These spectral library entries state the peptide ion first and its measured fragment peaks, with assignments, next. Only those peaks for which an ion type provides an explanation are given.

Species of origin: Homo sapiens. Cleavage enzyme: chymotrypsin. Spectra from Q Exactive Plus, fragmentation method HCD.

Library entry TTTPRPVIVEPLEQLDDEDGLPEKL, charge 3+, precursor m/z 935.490
[102.055, 4%] = immonium E
[183.149, 12%] = internal PL-CO
[185.092, 3%] = b2-H2O
[199.108, 4%] = internal TP
[203.102, 4%] = b2
[211.144, 11%] = internal PL
[227.102, 15%] = internal EP
[229.118, 3%] = internal VE
[240.098, 4%] = internal EQ-H2O
[243.134, 4%] = internal LE
[243.171, 3%] = y2-NH3
[258.109, 4%] = internal EQ
[260.197, 31%] = y2
[286.139, 4%] = b3-H2O
[326.171, 4%] = internal VEP
[340.187, 17%] = internal EPL
[355.198, 25%] = internal PEK
[389.239, 4%] = y3
[483.293, 3%] = b9++
[486.292, 100%] = y4
[547.814, 5%] = b10++
[581.329, 3%] = internal PLEQL
[596.341, 5%] = b11++
[656.398, 7%] = y6
[717.403, 3%] = b13++
[753.425, 5%] = b7
[771.426, 4%] = y7
[781.435, 3%] = b14++
[837.976, 3%] = b15++
[855.925, 7%] = y15++
[866.509, 13%] = b8
[900.466, 4%] = y8
[965.578, 16%] = b9
[1015.495, 6%] = y9
[1066.632, 4%] = a10
[1094.621, 56%] = b10
[1130.516, 19%] = y10
[1243.606, 11%] = y11
[1304.759, 7%] = b12
[1354.638, 4%] = y12-NH3
[1371.664, 5%] = y12
[1433.802, 7%] = b13
[1500.708, 5%] = y13
[1710.845, 3%] = y15
Confidence in the match: 99%

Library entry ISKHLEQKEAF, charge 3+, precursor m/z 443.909
[102.055, 11%] = immonium E
[110.071, 36%] = immonium H
[120.081, 55%] = immonium F
[166.086, 65%] = y1
[173.128, 21%] = a2
[201.123, 11%] = b2
[237.122, 17%] = y2
[335.181, 17%] = internal SKH-H2O
[353.191, 11%] = internal SKH
[448.266, 13%] = b4-H2O
[457.238, 8%] = internal QKEA
[466.277, 22%] = b4
[494.258, 12%] = y4
[501.255, 65%] = y8++
[565.301, 16%] = y9++
[599.815, 9%] = y10-H2O++
[608.819, 100%] = y10++
[622.316, 9%] = y5
[751.359, 18%] = y6
[864.444, 18%] = y7
[1001.507, 18%] = y8
Confidence in the match: 90%
Close rivals: SKHLEQKEAFL, probability 5%

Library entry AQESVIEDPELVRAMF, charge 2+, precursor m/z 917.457
[101.071, 7%] = immonium Q
[104.053, 4%] = immonium M
[120.081, 14%] = immonium F
[166.087, 4%] = y1
[183.076, 15%] = b2-NH3
[185.165, 6%] = internal VI-CO
[200.103, 42%] = b2
[213.160, 6%] = internal VI
[215.139, 5%] = internal IE-CO
[227.103, 4%] = internal PE
[243.133, 5%] = internal IE
[258.108, 10%] = internal QE
[298.140, 10%] = internal ESV-H2O
[312.120, 5%] = b3-NH3
[316.152, 6%] = internal ESV
[329.146, 20%] = b3
[398.166, 14%] = b4-H2O
[416.177, 9%] = b4
[487.252, 7%] = a5
[497.235, 19%] = b5-H2O
[515.246, 10%] = b5
[524.266, 13%] = y4
[610.319, 4%] = b6-H2O
[623.330, 5%] = y5
[628.329, 4%] = b6
[736.421, 6%] = y6
[962.513, 100%] = y8
[1077.541, 22%] = y9
[1206.583, 30%] = y10
[1319.667, 45%] = y11
[1418.732, 11%] = y12
[1505.773, 10%] = y13
[1634.806, 9%] = y14
Confidence in the match: 99%

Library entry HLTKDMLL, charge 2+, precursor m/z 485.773
[104.053, 16%] = immonium M
[110.072, 100%] = immonium H
[132.102, 20%] = y1
[223.155, 48%] = a2
[245.185, 15%] = y2
[251.150, 60%] = b2
[289.159, 6%] = b5-H2O++
[298.163, 7%] = b5++
[363.684, 13%] = b6++
[420.225, 18%] = b7++
[476.216, 6%] = internal TKDM
[476.769, 7%] = p-H2O++
[577.310, 14%] = b5-H2O
[595.321, 12%] = b5
[702.384, 8%] = y6-H2O
[720.396, 15%] = y6
[726.357, 24%] = b6
[833.483, 7%] = y7
[839.440, 8%] = b7
Confidence in the match: 99%

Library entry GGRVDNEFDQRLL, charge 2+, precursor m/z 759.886
[101.071, 3%] = immonium Q
[120.081, 5%] = immonium F
[245.185, 3%] = y2
[254.124, 7%] = b3-NH3
[271.151, 7%] = b3
[285.166, 3%] = internal QR
[401.286, 3%] = y3
[485.245, 29%] = b5
[511.333, 5%] = y4-H2O
[529.344, 100%] = y4
[599.287, 2%] = b6
[637.797, 17%] = b11++
[644.371, 2%] = y5
[694.355, 5%] = y11-NH3++
[728.330, 6%] = b7
[750.880, 6%] = p-H2O++
[751.374, 11%] = p-NH3++
[791.438, 8%] = y6
[875.406, 4%] = b8
[920.480, 3%] = y7
[990.425, 88%] = b9
[1034.526, 18%] = y8
[1149.544, 5%] = y9
[1257.557, 3%] = b11-NH3
Confidence in the match: 99%